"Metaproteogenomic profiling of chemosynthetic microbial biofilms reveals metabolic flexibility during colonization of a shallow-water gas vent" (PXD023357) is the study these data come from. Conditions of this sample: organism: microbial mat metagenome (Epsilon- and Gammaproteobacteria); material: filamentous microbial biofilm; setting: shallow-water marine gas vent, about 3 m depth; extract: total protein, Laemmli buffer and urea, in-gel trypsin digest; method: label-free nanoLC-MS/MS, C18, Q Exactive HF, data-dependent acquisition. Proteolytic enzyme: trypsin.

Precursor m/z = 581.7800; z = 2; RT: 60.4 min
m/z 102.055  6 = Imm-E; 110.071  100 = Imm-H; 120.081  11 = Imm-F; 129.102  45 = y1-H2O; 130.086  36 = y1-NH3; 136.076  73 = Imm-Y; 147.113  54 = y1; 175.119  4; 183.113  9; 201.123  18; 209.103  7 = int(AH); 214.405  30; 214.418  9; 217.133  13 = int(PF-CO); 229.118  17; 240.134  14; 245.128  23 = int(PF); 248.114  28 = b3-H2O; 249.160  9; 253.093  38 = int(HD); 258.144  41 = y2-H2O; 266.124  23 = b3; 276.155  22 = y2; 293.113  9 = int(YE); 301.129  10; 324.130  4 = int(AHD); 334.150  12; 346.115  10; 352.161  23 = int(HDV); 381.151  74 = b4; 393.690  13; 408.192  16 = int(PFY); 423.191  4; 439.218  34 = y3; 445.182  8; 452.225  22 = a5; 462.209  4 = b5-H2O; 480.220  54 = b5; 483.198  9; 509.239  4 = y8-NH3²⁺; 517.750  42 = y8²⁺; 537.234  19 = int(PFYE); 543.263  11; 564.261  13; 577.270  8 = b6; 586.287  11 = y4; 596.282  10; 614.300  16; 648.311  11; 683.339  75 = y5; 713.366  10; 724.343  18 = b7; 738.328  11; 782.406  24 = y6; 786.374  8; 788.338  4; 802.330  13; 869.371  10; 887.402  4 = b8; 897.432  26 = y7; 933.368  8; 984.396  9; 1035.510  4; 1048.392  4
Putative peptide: GAHDVPFYEK
Confidence: confident
Formula: C54H75N13O16; Explained intensity: 76%; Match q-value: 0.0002